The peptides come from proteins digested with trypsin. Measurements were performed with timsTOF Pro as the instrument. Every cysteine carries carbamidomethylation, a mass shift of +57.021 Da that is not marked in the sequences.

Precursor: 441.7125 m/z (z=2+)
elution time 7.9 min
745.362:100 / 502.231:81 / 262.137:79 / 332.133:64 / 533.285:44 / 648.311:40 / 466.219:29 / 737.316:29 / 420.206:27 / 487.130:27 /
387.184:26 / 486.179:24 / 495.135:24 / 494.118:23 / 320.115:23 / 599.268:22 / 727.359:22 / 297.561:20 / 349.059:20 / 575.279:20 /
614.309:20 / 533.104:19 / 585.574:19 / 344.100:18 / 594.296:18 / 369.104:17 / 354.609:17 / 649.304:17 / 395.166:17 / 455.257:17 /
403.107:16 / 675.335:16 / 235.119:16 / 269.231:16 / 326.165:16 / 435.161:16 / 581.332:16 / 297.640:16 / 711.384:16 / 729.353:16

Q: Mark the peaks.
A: 745.362: y7; 502.231: b5-18; 262.137: y2; 332.133: b3-18; 533.285: y5; 648.311: y6; 420.206: y4; 387.184: internal DLGT; 727.359: y7-18; 235.119: b2; 326.165: internal PDL

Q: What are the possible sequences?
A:
1. HPDLGTDK | near certain, 98%

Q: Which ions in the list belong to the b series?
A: b2.